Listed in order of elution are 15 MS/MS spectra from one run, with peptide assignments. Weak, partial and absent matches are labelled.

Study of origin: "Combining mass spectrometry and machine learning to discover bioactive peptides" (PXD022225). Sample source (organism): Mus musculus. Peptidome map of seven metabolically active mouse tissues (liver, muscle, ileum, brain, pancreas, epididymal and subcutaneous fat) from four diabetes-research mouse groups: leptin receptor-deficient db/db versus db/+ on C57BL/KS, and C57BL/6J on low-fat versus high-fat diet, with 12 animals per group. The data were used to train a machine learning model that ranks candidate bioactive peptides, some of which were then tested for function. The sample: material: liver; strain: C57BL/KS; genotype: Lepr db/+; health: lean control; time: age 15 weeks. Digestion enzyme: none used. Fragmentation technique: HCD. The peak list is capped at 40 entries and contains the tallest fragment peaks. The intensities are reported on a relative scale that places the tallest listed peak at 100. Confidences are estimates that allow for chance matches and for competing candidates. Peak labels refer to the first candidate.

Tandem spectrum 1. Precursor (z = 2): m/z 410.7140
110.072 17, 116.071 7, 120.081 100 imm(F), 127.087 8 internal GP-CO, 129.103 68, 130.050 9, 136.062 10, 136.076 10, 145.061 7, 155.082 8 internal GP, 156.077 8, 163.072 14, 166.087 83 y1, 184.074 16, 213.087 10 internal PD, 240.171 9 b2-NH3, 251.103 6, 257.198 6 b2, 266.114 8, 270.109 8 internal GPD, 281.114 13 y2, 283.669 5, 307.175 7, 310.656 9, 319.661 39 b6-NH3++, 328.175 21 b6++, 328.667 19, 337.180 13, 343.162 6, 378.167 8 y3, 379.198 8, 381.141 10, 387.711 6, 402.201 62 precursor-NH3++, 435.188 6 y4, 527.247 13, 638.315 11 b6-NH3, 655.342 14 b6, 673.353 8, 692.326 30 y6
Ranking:
  KKEGPDF - highly likely, 90%
Monoisotopic mass: 819.4127 Da | Order taken from the database: none

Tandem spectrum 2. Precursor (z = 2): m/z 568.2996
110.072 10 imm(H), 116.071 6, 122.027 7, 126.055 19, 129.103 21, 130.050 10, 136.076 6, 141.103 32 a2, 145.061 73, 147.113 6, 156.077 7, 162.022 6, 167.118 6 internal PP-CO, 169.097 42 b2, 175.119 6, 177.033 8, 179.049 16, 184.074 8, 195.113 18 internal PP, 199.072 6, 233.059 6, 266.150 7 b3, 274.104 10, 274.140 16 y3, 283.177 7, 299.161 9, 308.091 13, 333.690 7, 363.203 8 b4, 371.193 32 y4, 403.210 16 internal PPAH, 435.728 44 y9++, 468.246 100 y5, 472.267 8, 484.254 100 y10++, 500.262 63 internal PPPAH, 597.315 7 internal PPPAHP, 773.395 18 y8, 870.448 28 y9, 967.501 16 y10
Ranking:
  PAPPPAHPPPSA - highly likely, 95%
Monoisotopic mass: 1134.5822 Da | Order taken from the database: P1-A2, P5-H7, P10-A12

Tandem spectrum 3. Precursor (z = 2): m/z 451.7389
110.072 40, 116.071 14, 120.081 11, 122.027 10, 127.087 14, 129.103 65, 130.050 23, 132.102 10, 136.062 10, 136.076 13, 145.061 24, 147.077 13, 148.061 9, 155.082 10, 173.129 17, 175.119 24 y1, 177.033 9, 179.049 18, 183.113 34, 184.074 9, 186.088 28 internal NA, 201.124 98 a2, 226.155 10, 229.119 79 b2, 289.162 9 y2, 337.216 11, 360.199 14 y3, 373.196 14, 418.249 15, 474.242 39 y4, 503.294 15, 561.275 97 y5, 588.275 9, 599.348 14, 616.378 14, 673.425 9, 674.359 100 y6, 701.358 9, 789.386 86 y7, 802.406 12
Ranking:
  IDLSNANR - almost certain, 99%
Monoisotopic mass: 901.4617 Da | Order taken from the database: none

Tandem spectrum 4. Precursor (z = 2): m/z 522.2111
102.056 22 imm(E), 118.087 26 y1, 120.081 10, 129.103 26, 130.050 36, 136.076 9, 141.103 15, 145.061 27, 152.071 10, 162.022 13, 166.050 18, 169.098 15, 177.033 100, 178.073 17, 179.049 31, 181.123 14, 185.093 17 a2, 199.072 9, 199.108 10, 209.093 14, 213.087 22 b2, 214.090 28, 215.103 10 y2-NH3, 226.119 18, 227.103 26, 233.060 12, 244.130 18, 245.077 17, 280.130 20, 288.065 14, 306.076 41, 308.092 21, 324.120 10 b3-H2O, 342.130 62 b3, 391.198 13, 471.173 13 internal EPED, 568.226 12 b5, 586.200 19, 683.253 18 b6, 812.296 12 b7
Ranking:
  DPEPEDENV - almost certain, 98%
Monoisotopic mass: 1042.4091 Da | Order taken from the database: D1-P2, P4-E5

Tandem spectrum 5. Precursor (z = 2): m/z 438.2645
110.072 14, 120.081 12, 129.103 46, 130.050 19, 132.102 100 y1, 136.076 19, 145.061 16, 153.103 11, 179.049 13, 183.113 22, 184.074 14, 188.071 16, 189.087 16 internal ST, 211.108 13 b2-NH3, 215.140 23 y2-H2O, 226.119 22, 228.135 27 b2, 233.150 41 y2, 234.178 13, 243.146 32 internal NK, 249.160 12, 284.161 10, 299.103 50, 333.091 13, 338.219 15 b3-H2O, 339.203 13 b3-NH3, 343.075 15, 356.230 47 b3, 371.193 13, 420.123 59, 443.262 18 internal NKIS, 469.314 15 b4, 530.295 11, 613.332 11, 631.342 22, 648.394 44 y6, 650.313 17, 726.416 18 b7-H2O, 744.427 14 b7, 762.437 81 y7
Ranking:
  INKISSTL - highly likely, 95%
Monoisotopic mass: 874.5124 Da | Order taken from the database: none

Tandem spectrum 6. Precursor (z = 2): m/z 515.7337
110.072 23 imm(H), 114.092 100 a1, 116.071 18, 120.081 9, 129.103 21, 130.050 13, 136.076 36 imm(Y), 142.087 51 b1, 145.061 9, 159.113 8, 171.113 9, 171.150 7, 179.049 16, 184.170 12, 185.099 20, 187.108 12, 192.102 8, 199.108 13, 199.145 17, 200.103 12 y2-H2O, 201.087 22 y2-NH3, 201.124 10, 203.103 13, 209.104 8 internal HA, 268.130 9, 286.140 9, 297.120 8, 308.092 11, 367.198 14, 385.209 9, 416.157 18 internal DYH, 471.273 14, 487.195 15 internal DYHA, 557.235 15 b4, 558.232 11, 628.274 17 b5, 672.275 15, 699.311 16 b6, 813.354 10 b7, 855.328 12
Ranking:
  (+42.01)-VDYHAANQA - highly likely, 90%
Monoisotopic mass: 1029.4516 Da | Order taken from the database: D2-H4, Q8-A9

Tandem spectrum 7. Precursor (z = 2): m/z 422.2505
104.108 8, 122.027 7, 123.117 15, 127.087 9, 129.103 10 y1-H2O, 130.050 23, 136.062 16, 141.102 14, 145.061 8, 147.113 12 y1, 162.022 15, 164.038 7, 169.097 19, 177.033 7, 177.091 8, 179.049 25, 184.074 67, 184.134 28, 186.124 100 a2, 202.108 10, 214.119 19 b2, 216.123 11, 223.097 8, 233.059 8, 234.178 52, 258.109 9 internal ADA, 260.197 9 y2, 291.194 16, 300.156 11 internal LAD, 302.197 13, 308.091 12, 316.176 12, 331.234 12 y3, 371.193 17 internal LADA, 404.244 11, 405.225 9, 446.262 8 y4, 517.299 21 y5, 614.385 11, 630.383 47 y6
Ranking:
  NVLADALK - almost certain, 99%
Monoisotopic mass: 842.4862 Da | Order taken from the database: N1-V2

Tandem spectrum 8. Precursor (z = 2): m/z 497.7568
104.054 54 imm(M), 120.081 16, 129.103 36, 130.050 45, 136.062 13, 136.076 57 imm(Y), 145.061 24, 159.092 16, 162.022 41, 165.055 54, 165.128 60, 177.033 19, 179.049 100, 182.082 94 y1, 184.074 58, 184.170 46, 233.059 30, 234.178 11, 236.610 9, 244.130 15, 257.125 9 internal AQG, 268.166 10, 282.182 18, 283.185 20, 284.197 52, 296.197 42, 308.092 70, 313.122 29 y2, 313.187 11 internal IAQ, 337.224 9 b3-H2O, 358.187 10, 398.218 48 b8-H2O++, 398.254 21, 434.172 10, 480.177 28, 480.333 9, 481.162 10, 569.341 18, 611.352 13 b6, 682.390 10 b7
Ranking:
  (+42.01)-AKIAQGAMY - about even, 55%

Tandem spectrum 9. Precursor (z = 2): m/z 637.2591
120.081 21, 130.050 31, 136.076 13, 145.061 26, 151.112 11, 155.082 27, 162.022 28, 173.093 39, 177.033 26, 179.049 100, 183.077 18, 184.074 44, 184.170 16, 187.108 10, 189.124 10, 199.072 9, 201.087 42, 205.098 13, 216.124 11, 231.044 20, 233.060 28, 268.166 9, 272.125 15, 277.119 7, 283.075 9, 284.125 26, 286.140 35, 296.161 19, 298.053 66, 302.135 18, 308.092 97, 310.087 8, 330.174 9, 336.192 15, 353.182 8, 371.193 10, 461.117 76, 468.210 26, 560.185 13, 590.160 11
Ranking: unidentified

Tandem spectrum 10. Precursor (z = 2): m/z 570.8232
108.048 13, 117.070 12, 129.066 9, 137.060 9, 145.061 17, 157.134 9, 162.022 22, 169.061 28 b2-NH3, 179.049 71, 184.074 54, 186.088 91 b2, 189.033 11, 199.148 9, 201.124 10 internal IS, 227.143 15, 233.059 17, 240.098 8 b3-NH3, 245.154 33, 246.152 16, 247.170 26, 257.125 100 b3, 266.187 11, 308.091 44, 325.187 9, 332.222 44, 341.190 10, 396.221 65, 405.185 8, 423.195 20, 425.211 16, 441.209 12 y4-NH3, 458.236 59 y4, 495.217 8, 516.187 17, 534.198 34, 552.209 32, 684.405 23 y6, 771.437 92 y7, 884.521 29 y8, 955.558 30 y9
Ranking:
  GQAISLLPDRA - almost certain, 99%
Monoisotopic mass: 1139.6299 Da | Order taken from the database: G1-Q2, P8-A11

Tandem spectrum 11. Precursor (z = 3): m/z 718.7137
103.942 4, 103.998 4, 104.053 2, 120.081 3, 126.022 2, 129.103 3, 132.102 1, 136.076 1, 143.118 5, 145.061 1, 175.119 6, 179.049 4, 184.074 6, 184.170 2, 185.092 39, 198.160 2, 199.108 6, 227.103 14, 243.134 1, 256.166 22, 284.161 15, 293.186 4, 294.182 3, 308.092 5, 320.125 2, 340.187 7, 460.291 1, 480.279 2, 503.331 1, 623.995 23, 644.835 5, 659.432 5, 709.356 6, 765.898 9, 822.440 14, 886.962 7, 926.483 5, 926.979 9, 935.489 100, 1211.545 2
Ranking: no confident match

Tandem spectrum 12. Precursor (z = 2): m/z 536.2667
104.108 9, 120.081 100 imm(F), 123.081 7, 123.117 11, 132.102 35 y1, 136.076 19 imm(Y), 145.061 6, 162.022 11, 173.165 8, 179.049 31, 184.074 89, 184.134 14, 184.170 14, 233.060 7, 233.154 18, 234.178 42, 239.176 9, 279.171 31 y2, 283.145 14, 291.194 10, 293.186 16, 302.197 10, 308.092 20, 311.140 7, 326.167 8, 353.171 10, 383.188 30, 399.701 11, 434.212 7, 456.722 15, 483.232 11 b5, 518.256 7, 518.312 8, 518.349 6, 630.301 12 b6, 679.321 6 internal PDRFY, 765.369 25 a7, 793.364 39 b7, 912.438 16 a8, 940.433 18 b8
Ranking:
  GGPDRFYFL - highly likely, 85%
Monoisotopic mass: 1070.5185 Da | Order taken from the database: G1-R5

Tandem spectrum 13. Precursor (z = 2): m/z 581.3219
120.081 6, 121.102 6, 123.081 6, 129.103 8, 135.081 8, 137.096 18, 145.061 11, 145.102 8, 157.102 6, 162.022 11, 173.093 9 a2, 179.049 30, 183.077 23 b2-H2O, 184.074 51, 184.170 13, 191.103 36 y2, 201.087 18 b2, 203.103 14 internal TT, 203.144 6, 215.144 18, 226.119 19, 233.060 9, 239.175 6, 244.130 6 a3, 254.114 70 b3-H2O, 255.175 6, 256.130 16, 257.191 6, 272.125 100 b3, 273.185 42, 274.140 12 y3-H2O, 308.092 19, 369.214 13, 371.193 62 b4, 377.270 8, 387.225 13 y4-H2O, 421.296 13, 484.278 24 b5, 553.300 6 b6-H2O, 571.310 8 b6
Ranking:
  (+42.01)-ASAVLSSVLTTA - almost certain, 98%
Monoisotopic mass: 1160.6289 Da | Order taken from the database: A1-S2, S7-T10, T11-A12

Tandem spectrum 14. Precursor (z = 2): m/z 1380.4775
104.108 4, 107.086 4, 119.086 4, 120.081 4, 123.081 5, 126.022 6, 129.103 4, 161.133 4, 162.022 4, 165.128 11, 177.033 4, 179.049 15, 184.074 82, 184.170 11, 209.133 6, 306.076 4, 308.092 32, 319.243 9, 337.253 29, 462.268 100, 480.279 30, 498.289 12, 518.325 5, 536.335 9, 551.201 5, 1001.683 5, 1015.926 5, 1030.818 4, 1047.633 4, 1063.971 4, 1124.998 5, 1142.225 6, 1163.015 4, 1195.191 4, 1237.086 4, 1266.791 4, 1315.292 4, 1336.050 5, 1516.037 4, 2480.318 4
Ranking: not identified

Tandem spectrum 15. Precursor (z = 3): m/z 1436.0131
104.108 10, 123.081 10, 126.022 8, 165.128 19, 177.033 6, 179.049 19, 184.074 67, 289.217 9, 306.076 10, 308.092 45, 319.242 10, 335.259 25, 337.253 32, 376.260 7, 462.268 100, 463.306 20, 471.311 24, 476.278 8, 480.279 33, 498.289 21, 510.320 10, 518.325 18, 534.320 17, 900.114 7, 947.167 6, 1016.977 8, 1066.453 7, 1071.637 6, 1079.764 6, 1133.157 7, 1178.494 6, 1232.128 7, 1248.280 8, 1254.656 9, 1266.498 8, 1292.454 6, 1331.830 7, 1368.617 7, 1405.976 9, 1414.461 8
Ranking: unknown